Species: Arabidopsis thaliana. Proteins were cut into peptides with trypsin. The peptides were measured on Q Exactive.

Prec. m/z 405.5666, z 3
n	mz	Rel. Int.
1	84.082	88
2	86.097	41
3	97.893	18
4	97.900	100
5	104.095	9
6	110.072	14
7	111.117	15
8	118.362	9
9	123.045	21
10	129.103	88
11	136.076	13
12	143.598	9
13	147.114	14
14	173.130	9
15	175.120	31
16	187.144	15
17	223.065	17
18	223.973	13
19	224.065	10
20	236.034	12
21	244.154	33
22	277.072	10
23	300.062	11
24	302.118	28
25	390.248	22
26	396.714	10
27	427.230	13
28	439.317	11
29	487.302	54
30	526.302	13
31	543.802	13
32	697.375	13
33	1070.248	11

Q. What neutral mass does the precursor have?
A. 1213.678 Da. Working: subtract the proton mass 1.00728 from the m/z, then multiply by 3.

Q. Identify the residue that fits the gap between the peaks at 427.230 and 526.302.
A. A residue mass of 99.068, that of valine (V), matches the observed gap of 99.072.

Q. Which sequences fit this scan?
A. KPNSVTTPSKR [0.99]

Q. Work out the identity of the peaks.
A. 175.120 (y1), 390.248 (y3), 487.302 (y4), 244.154 (y4++), 543.802 (y10++), 427.230 (b4), 526.302 (b5), 143.598 (y2-NH3++), 84.082 (K-NH3 immonium)

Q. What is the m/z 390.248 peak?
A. The peak at m/z 390.248 is assigned to y3, which represents the last 3 residues (SKR), charge 1+.

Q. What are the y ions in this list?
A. y1, y3, y4 and y10.